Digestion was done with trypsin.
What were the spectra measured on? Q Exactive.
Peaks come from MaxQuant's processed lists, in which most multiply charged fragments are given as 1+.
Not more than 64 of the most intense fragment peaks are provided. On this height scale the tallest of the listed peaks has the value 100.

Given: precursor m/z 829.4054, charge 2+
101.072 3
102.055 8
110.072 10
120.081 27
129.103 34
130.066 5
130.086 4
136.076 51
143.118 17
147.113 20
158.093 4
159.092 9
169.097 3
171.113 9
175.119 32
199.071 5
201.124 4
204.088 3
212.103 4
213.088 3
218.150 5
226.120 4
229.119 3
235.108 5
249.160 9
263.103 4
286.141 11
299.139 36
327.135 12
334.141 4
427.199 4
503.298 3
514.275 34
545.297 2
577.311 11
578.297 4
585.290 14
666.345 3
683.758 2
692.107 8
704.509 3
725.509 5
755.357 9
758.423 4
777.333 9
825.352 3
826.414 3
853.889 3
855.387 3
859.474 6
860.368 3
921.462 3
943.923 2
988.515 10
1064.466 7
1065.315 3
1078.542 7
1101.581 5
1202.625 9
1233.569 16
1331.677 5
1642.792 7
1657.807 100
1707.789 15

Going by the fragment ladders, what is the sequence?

Taking the precursor at m/z 829.4054 with its charge of 2+, we get a neutral mass of 1656.796 Da.

y series, reading in from the C-terminus, initial value water plus a proton (19.018):
y1 147.113: +128.095 = K
y2 218.150: +71.037 = A
y 859.474: +641.324 = unidentified residues
y 988.515: +129.041 = E
y 1101.581: +113.066 = L/I
y 1202.625: +101.044 = T
y 1331.677: +129.052 = E
The last y ion falls 326.13 short of MH+, which corresponds to tentatively Y + Y

From these steps alone: <gap 326.13>ETLE<gap 641.324>AK. I and L are not distinguished.

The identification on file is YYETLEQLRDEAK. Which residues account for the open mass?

326.13: YY, 326.127 by calculation
641.324: QLRDE, 641.313 by calculation
Peptide mass: 1656.800 Da (calculated).

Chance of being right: 0.99
Peak labels: y1 (147.113) | y2 (218.150) | y7 (859.474) | y8 (988.515) | y9 (1101.581) | y10 (1202.625) | y11 (1331.677) | y11++ (666.345) | b2 (327.135) | y1-H2O (129.103) | y1-NH3 (130.086) | y2-NH3 (201.124) | a2 (299.139) | prec (1657.807) | Q immonium (101.072) | E immonium (102.055) | Y immonium (136.076)